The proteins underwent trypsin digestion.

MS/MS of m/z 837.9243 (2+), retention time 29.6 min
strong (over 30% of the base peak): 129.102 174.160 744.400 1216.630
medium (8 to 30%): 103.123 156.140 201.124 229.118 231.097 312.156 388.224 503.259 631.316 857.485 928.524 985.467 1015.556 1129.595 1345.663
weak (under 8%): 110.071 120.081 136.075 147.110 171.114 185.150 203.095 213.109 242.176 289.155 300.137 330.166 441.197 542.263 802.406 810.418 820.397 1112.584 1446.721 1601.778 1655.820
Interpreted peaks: y6 744.400, y11 1216.630, y7 857.485, a2 201.124, y5 631.316, y8 928.524, y9 1015.556, y10 1129.595, b2 229.118, y12 1345.663, y4 503.259, TE internal 231.097, b3-H2O 312.156, y13 1446.721, b4-H2O 441.197, b3 330.166
Call: DITESNSAIIQDVNR [0.90]
PTMs: none; Chemical formula: C68H115N21O28; Monoisotopic mass: 1673.8220 Da; Precursor error: +7.2 ppm; Cleavages seen: 10 of 14; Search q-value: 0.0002; Observed mass: 1673.834 Da; Stretches of unproven order: D1-I2, D12-R15